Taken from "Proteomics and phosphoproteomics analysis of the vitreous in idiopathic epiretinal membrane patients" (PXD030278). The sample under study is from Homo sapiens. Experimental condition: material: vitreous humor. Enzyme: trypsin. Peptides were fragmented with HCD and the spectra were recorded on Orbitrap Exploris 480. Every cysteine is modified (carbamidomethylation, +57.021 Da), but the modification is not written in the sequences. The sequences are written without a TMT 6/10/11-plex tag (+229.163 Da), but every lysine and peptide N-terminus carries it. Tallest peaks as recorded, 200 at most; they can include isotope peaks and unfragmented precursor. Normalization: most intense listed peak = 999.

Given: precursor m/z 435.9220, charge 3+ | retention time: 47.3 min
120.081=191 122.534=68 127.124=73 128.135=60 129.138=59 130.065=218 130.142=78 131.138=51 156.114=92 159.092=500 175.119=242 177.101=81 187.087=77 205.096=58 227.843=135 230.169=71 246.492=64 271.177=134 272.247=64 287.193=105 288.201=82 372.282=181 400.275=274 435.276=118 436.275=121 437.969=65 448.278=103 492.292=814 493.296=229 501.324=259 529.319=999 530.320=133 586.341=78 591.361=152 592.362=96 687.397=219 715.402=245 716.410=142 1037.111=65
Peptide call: GLEWVGFIR (confident)
Monoisotopic mass: 1304.7444 Da
Share of listed intensity explained: 78%
From protein: Immunoglobulin heavy variable 3-49 (IGHV3-49, A0A0A0MS15)
Protein's organism: Homo sapiens
Neutral mass: 1304.744 Da
Order not fixed by the main ion series: G6-F7
Assignments:
175.119: y1
288.201: y2
492.292: y4
591.361: y5
287.193: b1
400.275: b2
529.319: b3
715.402: b4
271.177: y2-NH3
372.282: a2
501.324: a3
177.101: int(GF-CO)
205.096: int(GF)
120.081: F immonium
159.092: W immonium
230.169: tag ion
127.124: reporter
128.135: reporter
129.138: reporter
130.142: reporter
131.138: reporter
493.296: y4 iso1
530.320: b3 iso1
592.362: y5 iso1
716.410: b4 iso1